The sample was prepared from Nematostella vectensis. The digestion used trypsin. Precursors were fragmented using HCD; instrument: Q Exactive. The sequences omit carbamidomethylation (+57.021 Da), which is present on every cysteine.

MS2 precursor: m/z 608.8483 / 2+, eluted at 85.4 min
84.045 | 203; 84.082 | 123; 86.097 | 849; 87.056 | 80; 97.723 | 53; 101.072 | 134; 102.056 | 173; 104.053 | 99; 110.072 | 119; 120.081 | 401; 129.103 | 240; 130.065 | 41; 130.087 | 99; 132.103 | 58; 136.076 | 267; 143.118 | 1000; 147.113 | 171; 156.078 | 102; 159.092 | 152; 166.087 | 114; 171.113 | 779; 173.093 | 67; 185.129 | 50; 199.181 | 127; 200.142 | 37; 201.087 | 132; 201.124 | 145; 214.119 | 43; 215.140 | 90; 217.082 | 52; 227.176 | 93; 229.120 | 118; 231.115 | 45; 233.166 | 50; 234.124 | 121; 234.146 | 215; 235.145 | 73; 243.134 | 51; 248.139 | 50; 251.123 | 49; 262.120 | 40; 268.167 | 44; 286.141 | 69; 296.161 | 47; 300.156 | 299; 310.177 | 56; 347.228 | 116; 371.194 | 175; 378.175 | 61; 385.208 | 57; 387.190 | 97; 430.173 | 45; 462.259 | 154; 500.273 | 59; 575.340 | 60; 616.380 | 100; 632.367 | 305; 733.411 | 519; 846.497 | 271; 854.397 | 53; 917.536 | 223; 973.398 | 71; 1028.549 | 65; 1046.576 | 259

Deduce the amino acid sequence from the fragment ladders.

The neutral mass is 1215.682 Da for the 2+ precursor at m/z 608.8483.

y series, C-terminal end first, starting from the mass of water plus a proton (19.018):
y1 147.113: +128.095 = K
y2 234.146: +87.033 = S
y3 347.228: +113.082 = L/I
y4 462.259: +115.031 = D
y5 575.340: +113.081 = L/I
y6 632.367: +57.027 = G
y7 733.411: +101.044 = T
y8 846.497: +113.086 = L/I
y9 917.536: +71.039 = A
y10 1046.576: +129.040 = E
Final y -> MH+: 170.11 = a mass that would fit A + V, or G + L/I

b series from the N-terminal end, starting value H+ (1.007):
b2 171.113: +170.106 = a mass that would fit A + V, or G + L/I
b3 300.156: +129.043 = E
b4 371.194: +71.038 = A

Combined: (170.106 Da)EALTGLDLSK. These steps give only the mass of each gap. Each L may be isoleucine.

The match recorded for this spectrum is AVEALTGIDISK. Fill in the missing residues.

The gap of 170.106 is AV, calculated 170.106.
Peptide mass: 1215.671 Da (calculated).

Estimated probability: 0.99
Fragment annotation: a2 = 143.118 | immonium L/I = 86.097 | b2 = 171.113 | y7 = 733.411 | y6 = 632.367 | b3 = 300.156 | y8 = 846.497 | y10 = 1046.576 | y1-18 = 129.103 | y9 = 917.536 | y2 = 234.146 | immonium E-18 = 84.045 | b4 = 371.194 | immonium E = 102.056 | y1 = 147.113 | y4 = 462.259 | internal-IS = 201.124 | internal-EA = 201.087 | immonium K-17 = 84.082 | internal-VE = 229.120 | y3 = 347.228 | y1-17 = 130.087 | internal-TGID = 387.190 | internal-LT = 215.140 | internal-GID = 286.141 | internal-EA-28 = 173.093 | y5 = 575.340 | internal-AL = 185.129